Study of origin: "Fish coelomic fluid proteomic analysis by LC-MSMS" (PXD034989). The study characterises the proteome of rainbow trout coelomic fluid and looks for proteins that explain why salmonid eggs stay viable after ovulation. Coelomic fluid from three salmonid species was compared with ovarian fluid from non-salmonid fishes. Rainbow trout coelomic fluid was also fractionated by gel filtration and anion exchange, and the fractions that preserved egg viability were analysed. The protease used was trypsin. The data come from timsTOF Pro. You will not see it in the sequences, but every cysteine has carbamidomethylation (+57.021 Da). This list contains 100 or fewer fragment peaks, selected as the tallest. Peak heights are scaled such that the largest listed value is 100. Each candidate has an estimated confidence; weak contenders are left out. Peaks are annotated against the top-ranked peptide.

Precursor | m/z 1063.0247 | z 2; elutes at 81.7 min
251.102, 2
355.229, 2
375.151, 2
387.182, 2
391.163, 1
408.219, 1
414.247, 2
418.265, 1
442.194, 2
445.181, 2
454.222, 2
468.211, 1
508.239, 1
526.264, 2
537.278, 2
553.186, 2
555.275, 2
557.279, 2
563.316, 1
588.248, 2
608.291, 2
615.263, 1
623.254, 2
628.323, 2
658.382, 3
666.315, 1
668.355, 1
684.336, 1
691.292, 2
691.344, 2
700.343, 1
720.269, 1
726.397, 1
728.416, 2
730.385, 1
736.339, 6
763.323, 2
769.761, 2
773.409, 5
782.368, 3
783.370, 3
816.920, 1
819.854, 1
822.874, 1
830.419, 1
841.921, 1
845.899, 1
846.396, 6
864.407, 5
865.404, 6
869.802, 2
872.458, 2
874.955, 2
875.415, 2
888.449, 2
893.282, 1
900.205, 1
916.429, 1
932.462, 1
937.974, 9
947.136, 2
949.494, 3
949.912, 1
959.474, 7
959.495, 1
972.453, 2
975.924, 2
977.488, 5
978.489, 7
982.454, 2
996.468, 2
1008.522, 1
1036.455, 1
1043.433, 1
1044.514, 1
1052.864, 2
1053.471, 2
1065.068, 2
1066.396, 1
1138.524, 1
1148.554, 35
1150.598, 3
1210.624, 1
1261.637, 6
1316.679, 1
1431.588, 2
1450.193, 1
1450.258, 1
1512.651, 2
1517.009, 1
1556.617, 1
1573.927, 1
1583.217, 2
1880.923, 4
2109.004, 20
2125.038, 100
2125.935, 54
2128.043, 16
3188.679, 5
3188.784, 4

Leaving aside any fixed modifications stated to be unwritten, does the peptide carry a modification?
Negative.

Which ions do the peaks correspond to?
{"y6": 658.382, "y7": 773.409, "y10": 1148.554, "y11": 1261.637, "y16++": 888.449, "y17++": 937.974, "b2": 251.102, "b5": 508.239, "b8": 864.407, "b9": 977.488, "b8-H2O": 846.396, "b9-H2O": 959.474, "a9": 949.494, "precursor": 2125.038}

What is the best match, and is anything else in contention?
YSVSADLQIPDYDLEAGIR
Estimated confidence: firm
Alternatives: none in contention

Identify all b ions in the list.
b2, b5, b8 and b9.